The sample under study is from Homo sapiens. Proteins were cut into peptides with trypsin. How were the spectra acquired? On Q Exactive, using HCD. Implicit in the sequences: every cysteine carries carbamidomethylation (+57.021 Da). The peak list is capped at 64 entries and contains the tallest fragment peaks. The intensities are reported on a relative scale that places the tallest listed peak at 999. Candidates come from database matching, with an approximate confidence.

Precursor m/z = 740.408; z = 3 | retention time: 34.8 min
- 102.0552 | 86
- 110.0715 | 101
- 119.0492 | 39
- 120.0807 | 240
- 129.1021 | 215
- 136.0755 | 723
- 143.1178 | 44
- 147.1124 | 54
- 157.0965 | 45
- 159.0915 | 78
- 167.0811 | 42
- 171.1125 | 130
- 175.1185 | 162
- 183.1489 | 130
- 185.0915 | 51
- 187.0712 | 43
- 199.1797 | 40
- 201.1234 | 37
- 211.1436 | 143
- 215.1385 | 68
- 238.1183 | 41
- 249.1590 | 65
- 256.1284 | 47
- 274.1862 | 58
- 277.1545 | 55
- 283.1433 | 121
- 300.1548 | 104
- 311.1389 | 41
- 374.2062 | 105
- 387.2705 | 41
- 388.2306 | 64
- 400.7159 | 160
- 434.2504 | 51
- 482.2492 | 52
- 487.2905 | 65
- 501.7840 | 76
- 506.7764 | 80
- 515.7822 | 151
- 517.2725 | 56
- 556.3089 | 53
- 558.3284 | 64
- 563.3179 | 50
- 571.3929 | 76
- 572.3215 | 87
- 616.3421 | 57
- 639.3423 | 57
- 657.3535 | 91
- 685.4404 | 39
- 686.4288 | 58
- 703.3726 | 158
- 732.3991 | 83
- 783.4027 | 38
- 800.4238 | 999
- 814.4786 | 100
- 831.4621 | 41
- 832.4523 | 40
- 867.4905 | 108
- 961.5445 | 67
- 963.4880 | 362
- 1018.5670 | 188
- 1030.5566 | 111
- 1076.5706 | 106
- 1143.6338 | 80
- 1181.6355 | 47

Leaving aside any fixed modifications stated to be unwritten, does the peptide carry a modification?
No.

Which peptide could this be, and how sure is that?
TPGKSSVPLYLIYPSVENVR
Probability correct: 99%

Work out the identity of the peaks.
imm. E 102.06
imm. Y 136.08
int(PS-28) 157.10
int(PS-18) 167.08
a2 171.11
y1 175.12
int(PL-28) 183.15
int(PS) 185.09
int(PL) 211.14
b3-18 238.12
int(LY-28) 249.16
b3 256.13
y2 274.19
int(LY) 277.15
int(PLY) 374.21
y3 388.23
y7^2 400.72
b9^2 434.25
y8^2 482.25
int(PLYL) 487.29
b10-18^2 506.78
b10^2 515.78
y4 517.27
int(PGKSSV) 556.31
b11-18^2 563.32
b11^2 572.32
y5 616.34
b7-18 639.34
b7 657.35
y6 703.37
y7-17 783.40
y7 800.42
y14^2 831.46
b9 867.49
y8 963.49
b10 1030.56
y9 1076.57
b11 1143.63

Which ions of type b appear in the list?
b3, b7, b9, b10 and b11.

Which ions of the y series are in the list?
y1, y2, y3, y4, y5, y6, y7, y8, y9 and y14.